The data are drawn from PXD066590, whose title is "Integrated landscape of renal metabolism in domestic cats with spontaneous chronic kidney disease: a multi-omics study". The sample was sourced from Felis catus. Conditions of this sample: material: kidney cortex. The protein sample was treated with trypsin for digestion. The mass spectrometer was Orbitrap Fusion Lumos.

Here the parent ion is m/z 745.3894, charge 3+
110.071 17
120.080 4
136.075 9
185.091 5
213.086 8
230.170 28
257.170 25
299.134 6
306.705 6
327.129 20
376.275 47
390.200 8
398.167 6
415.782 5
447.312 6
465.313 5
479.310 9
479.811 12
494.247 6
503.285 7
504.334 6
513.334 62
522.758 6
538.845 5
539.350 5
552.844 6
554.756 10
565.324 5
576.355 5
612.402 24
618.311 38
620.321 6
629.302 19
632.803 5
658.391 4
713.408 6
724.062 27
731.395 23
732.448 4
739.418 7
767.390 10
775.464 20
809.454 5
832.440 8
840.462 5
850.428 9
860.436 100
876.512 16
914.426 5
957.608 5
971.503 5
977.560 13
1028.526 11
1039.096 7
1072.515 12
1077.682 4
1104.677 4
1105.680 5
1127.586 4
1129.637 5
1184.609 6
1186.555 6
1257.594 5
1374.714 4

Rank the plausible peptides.
[TMT6plex]-C[Carbamidomethyl]IDLEPDNATTYVHK[TMT6plex]
Certainty: almost certain

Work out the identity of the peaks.
y1 376.275, y2 513.334, y2++ 257.170, y3 612.402, y3++ 306.705, y4 775.464, y5 876.512, y6 977.560, y10 1374.714, b1 390.200, b2 503.285, b3 618.311, b4 731.395, b5 860.436, b7 1072.515, b8 1186.555, b9 1257.594, a5 832.440, int. PD-CO 185.091, int. PD 213.086, int. PDN 327.129, int. PDNA 398.167, H immonium 110.071, Y immonium 136.075, intact tag 230.170